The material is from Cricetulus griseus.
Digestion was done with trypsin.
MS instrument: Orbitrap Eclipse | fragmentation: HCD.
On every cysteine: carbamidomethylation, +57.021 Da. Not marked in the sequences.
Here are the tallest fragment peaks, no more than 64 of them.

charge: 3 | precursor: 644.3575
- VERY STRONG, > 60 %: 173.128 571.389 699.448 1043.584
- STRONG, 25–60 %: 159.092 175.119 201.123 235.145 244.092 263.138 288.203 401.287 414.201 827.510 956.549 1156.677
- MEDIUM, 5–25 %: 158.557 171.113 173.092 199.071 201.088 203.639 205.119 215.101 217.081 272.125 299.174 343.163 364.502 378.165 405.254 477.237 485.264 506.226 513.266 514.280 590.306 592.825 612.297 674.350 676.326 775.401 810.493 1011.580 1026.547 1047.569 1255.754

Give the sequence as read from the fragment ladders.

In neutral form, the 3+ precursor at m/z 644.3575 has a mass of 1930.051 Da.

y ladder as read from the C-terminus, with water plus a proton (19.018) as the base:
y1 175.119: +156.101 = R
y2 288.203: +113.084 = L/I
y3 401.287: +113.084 = L/I
y5 571.389: +170.102 = a gap, perhaps A + V, or G + L/I
y6 699.448: +128.059 = Q
y7 827.510: +128.062 = Q
y8 956.549: +129.039 = E
y9 1043.584: +87.035 = S
y10 1156.677: +113.093 = L/I
y11 1255.754: +99.077 = V
Mass difference, last y ion to MH+: 675.30 = a gap, left open

Start at 1.007 (a proton) and follow the b series from the N-terminus:
b2 171.113: +170.106 = a gap, perhaps A + V, or G + L/I
b3 299.174: +128.061 = Q
b4 414.201: +115.027 = D
b5 513.266: +99.065 = V
b6 676.326: +163.060 = Y
b7 775.401: +99.075 = V

These singly charged ions give only part of the sequence: {170.106}QDVYVLSEQQ{170.102}LLR. Read L as L or I.

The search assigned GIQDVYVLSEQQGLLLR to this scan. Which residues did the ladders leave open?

Gap 170.106 -> GI (170.106)
Gap 170.102 -> GL (170.106)
Total: 1930.052 Da calculated, 1930.051 Da from the precursor.

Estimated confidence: firm
Labelled peaks: int LS-CO 173.128, y5+ 571.389, y6+ 699.448, y9+ 1043.584, y10+ 1156.677, y7+ 827.510, y1+ 175.119, y3+ 401.287, y2+ 288.203, y8+ 956.549, int LS 201.123, b4+ 414.201, int QD 244.092, int VY-CO 235.145, int VY 263.138, y9-NH3+ 1026.547, b2+ 171.113, b5+ 513.266, y7-NH3+ 810.493, int QDVY 506.226, int DVY 378.165, b6+ 676.326, y11+ 1255.754, int DV 215.101, b7+ 775.401, int SE 217.081, int SE-H2O 199.071, int DVYV 477.237, b3+ 299.174, int QDV 343.163